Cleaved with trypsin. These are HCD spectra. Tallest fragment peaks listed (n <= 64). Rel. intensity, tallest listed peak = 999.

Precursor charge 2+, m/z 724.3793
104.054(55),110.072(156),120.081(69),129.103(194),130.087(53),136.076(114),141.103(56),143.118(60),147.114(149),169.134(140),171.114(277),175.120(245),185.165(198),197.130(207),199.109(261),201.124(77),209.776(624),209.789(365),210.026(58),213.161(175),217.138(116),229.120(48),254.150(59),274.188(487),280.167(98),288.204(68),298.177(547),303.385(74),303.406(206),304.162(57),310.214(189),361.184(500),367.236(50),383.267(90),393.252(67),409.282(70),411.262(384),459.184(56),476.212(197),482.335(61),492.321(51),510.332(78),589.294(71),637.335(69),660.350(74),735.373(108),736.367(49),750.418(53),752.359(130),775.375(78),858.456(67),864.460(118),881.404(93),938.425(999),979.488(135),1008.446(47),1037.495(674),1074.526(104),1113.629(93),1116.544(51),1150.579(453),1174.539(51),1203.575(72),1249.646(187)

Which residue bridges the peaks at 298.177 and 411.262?
For a gap of 113.085, the match is leucine or isoleucine (L/I), with residue mass 113.084.

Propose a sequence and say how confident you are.
  TPVLVGEYLN(deam)GER, firm, 99%

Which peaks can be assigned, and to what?
175.120,y_1
304.162,y_2
361.184,y_3
476.212,y_4
589.294,y_5
752.359,y_6
881.404,y_7
938.425,y_8
1037.495,y_9
1150.579,y_10
1249.646,y_11
199.109,b_2
298.177,b_3
411.262,b_4
510.332,b_5
459.184,y_4-NH3
280.167,b_3-H2O
393.252,b_4-H2O
492.321,b_5-H2O
171.114,a_2
383.267,a_4
482.335,a_5
169.134,internal-PV-CO
185.165,internal-VL-CO
197.130,internal-PV
201.124,internal-LN(deam)-CO
213.161,internal-VL
229.120,internal-LN(deam)
310.214,internal-PVL
409.282,internal-PVLV
136.076,Y immonium

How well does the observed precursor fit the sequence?
The calculated m/z is 724.3750, so the error is +5.9 ppm.

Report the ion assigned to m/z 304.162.
You are looking at y_2 at m/z 304.162, which corresponds to the last 2 residues (ER), charge 1+.

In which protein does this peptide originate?
Large ribosomal subunit protein mL43 (mRpL43, Q9W1L1), residues 74 to 86.

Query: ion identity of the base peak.
The m/z 938.425 peak is y_8, meaning the last 8 residues (GEYLNGER), charge 1+.